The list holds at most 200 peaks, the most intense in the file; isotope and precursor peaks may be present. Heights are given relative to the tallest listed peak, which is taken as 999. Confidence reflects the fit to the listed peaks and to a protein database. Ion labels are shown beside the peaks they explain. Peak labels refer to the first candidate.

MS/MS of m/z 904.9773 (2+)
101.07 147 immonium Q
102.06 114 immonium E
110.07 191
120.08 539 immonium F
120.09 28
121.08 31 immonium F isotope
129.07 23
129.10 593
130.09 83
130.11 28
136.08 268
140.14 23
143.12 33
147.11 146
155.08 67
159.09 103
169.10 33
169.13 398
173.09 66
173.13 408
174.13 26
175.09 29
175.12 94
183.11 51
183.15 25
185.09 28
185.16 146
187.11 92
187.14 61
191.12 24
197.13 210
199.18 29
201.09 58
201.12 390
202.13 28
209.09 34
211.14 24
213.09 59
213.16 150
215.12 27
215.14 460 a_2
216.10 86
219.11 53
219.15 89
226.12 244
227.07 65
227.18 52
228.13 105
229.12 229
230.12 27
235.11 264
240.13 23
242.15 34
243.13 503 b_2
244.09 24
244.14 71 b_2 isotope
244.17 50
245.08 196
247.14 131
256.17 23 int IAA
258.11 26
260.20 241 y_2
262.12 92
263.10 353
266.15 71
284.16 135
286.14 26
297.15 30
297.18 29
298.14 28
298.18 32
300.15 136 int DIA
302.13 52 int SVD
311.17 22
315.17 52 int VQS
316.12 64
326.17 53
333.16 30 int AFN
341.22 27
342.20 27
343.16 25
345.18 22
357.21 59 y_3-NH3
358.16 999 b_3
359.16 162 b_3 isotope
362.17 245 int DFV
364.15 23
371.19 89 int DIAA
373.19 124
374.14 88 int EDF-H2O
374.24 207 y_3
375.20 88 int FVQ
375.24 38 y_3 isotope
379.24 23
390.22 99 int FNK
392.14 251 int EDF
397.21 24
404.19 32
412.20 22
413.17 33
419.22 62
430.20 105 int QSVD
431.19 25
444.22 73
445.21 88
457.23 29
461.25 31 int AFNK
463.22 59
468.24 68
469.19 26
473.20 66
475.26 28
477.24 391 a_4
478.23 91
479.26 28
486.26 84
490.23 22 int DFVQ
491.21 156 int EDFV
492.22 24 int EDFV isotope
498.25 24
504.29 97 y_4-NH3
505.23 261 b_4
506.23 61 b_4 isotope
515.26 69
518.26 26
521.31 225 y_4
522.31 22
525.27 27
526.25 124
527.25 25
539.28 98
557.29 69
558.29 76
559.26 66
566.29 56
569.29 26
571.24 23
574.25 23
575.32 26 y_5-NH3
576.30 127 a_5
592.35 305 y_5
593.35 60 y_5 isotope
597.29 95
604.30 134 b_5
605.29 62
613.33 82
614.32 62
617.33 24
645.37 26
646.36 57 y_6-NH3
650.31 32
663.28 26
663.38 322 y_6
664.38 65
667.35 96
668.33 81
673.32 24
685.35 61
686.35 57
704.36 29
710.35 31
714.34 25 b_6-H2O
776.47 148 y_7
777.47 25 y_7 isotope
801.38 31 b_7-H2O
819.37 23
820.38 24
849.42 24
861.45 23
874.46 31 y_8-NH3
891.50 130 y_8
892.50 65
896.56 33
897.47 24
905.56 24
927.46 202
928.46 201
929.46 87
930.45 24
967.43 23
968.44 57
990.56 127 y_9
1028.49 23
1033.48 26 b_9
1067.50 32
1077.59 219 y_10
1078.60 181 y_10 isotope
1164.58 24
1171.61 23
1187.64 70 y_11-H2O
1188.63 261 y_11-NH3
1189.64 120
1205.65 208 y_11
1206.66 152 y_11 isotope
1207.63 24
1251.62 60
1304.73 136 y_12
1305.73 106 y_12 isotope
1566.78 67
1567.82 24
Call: LEDFVQSVDIAAFNKI
Match confidence: confident, 99%
Other possibilities: none
Modified residues: none
Formula: C83H129N19O26
Precursor error: +2.4 ppm
Matched intensity: 46%
Cleavages seen: 13 of 15
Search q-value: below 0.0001
Protein: Probable elongation factor 1-delta (eEF1delta, Q9VL18)
Residues: 241-256
Order not shown by the fragments: L1-E2, K15-I16

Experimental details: Organism(s): Drosophila melanogaster. Digestion was done with trypsin. Mass spectrometer: Q Exactive. Fragmentation method: HCD.